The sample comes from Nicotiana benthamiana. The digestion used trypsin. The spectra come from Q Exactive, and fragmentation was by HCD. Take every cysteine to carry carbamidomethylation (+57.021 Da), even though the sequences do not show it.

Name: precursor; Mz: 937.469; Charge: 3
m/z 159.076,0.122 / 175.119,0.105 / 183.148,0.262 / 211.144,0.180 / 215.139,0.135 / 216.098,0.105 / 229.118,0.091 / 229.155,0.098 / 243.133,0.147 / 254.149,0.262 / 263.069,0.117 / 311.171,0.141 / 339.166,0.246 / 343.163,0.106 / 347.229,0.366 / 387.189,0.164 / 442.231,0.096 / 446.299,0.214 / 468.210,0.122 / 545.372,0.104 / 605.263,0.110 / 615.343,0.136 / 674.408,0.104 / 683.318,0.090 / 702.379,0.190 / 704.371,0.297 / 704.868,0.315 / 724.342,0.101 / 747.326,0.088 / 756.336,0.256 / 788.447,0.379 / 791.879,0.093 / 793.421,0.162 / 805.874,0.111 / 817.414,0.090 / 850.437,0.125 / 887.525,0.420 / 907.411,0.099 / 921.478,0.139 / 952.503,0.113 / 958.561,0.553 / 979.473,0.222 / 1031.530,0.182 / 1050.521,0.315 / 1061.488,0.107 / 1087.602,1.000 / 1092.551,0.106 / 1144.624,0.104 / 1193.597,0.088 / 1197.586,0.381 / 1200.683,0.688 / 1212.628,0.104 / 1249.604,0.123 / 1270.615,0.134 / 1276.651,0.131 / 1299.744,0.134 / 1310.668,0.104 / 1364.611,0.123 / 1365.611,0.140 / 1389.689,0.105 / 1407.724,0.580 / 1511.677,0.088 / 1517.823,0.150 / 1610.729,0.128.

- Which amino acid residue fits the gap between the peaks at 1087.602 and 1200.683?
  They sit 113.081 apart, and that matches leucine or isoleucine (L/I) (residue mass 113.084).

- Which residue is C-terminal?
  Lysine, K.

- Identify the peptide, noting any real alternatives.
  GTLDYEDLKDVDM(+15.99)VIEAVNEVVSLK (near certain)

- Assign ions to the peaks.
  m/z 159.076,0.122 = b2 / 175.119,0.105 = n/a / 183.148,0.262 = n/a / 211.144,0.180 = n/a / 215.139,0.135 = y4-NH3++ / 216.098,0.105 = n/a / 229.118,0.091 = internal-LD / 229.155,0.098 = n/a / 243.133,0.147 = internal-IE / 254.149,0.262 = b3-H2O / 263.069,0.117 = internal-DM(+15.99) / 311.171,0.141 = n/a / 339.166,0.246 = n/a / 343.163,0.106 = internal-VNE / 347.229,0.366 = y3 / 387.189,0.164 = b4 / 442.231,0.096 = internal-VNEV / 446.299,0.214 = y4 / 468.210,0.122 = n/a / 545.372,0.104 = y5 / 605.263,0.110 = n/a / 615.343,0.136 = n/a / 674.408,0.104 = y6 / 683.318,0.090 = n/a / 702.379,0.190 = n/a / 704.371,0.297 = n/a / 704.868,0.315 = n/a / 724.342,0.101 = n/a / 747.326,0.088 = b13-H2O++ / 756.336,0.256 = b13++ / 788.447,0.379 = y7 / 791.879,0.093 = n/a / 793.421,0.162 = n/a / 805.874,0.111 = b14++ / 817.414,0.090 = n/a / 850.437,0.125 = n/a / 887.525,0.420 = y8 / 907.411,0.099 = b8 / 921.478,0.139 = n/a / 952.503,0.113 = y17++ / 958.561,0.553 = y9 / 979.473,0.222 = n/a / 1031.530,0.182 = n/a / 1050.521,0.315 = n/a / 1061.488,0.107 = n/a / 1087.602,1.000 = y10 / 1092.551,0.106 = n/a / 1144.624,0.104 = n/a / 1193.597,0.088 = n/a / 1197.586,0.381 = n/a / 1200.683,0.688 = y11 / 1212.628,0.104 = y21++ / 1249.604,0.123 = b11 / 1270.615,0.134 = n/a / 1276.651,0.131 = n/a / 1299.744,0.134 = y12 / 1310.668,0.104 = n/a / 1364.611,0.123 = b12 / 1365.611,0.140 = b12 iso1 / 1389.689,0.105 = n/a / 1407.724,0.580 = n/a / 1511.677,0.088 = b13 / 1517.823,0.150 = n/a / 1610.729,0.128 = b14.

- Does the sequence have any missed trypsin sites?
  1 altogether: after K9.

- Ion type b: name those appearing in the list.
  b2, b4, b8, b11, b12, b13 and b14.